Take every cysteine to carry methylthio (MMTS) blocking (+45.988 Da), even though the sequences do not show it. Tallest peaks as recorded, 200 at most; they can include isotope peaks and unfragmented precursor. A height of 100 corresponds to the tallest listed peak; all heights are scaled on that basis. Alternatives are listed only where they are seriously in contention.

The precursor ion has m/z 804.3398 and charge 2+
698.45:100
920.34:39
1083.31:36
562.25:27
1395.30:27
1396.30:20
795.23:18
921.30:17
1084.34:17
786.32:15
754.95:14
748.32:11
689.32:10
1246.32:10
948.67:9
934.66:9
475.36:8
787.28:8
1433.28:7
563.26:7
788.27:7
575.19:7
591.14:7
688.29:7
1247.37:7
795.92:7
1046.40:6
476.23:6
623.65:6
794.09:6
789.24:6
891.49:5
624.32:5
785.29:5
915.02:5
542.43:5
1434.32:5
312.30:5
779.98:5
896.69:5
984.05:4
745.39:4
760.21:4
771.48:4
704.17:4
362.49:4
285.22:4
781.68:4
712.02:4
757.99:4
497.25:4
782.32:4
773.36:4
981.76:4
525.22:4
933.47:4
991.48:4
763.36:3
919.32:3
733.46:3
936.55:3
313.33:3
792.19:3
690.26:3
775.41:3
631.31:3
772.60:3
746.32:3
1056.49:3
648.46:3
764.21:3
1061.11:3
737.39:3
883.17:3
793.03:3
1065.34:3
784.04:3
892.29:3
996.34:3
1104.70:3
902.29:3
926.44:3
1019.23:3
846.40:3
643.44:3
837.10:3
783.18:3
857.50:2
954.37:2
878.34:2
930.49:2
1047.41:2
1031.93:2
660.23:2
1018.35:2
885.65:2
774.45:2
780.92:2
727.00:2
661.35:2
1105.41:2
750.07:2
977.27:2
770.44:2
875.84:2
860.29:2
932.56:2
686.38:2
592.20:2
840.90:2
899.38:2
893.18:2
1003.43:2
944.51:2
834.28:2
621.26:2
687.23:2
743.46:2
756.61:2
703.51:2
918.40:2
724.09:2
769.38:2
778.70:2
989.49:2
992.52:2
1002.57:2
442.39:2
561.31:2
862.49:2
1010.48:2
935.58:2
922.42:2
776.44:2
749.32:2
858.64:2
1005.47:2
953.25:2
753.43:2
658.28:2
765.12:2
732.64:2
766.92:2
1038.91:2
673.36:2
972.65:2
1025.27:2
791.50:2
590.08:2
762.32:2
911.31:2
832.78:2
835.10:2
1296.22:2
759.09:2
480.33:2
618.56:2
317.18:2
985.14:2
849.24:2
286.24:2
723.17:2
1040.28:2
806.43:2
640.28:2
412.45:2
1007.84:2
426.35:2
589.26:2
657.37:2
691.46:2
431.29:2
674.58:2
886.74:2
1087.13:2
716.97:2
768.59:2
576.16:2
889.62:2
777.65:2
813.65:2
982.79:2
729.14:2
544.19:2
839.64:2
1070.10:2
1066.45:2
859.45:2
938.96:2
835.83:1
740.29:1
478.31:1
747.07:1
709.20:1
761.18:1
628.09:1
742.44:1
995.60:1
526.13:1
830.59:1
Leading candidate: VICYYDGWSYHR
ID confidence: 0.99
PTMs: only the fixed ones
Formula: C74H98N18O19S2
Explained intensity: 46%
Cleavages seen: 8 of 11
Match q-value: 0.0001
Order not shown by the fragments: D6-G7, Y10-R12
Assigned peaks: 475.36 [y3] | 497.25 [a4] | 525.22 [b4] | 526.13 [b4 iso1] | 562.25 [y4] | 563.26 [y4 iso1] | 660.23 [a5] | 688.29 [b5] | 689.32 [y10-H2O++] | 698.45 [y10++] | 748.32 [y5] | 749.32 [y5 iso1] | 754.95 [y11++] | 785.29 [b6-H2O] | 795.23 [p-H2O++] | 860.29 [b7] | 902.29 [y7-H2O] | 920.34 [y7] | 921.30 [y7 iso1] | 1046.40 [b8] | 1047.41 [b8 iso1] | 1083.31 [y8] | 1084.34 [y8 iso1] | 1246.32 [y9] | 1247.37 [y9 iso1] | 1395.30 [y10] | 1396.30 [y10 iso1]

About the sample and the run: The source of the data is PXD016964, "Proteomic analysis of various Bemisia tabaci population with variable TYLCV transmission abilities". The sample was sourced from Bemisia tabaci. Protein digestion was performed with trypsin. For these measurements the instrument was LTQ Orbitrap Velos. Fragment masses are of low resolution, good to about 0.5 m/z.